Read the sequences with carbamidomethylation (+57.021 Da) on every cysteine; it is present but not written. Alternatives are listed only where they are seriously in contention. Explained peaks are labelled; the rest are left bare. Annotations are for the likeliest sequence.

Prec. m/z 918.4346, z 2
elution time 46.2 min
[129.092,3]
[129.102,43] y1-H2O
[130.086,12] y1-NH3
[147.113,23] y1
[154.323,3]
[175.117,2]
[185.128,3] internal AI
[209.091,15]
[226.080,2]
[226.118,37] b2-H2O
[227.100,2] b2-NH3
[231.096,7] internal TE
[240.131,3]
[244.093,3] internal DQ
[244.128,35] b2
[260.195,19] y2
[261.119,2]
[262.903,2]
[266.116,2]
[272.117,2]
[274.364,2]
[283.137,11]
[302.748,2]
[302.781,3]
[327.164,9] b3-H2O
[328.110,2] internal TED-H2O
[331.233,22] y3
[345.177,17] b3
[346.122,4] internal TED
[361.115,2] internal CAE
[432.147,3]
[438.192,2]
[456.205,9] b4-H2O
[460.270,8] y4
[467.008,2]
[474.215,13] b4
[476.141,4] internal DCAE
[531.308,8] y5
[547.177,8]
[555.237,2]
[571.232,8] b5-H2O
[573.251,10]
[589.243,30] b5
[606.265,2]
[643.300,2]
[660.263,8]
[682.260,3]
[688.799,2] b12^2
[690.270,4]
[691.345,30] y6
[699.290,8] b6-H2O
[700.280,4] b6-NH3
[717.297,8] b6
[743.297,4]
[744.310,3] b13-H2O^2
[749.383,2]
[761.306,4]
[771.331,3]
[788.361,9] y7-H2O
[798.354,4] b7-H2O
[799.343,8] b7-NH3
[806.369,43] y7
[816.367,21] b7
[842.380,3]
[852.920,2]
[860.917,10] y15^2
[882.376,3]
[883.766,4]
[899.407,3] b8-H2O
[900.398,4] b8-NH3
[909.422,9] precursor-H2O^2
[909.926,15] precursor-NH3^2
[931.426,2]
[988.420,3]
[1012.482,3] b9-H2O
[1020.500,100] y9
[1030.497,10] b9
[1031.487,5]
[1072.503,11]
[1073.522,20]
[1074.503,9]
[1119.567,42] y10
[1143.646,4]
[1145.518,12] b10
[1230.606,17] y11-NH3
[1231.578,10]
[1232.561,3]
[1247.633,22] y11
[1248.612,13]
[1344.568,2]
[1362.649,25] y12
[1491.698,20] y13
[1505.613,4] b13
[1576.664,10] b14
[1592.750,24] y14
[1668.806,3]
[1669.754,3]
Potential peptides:
1) DKTEDQVTIDCAEAIK	firm
Modifications: only the fixed ones
Precursor mass error: -3.9 ppm
Matched intensity: 79%
Bonds covered: 14 of 15
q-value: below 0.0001
Neutral mass: 1834.855 Da

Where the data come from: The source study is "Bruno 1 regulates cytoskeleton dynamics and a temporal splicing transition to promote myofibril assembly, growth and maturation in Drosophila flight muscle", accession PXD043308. The sample analysed here came from Drosophila melanogaster. Conditions of this sample: material: flight muscle. The proteins underwent trypsin digestion. Data were collected with HCD fragmentation on Q Exactive HF.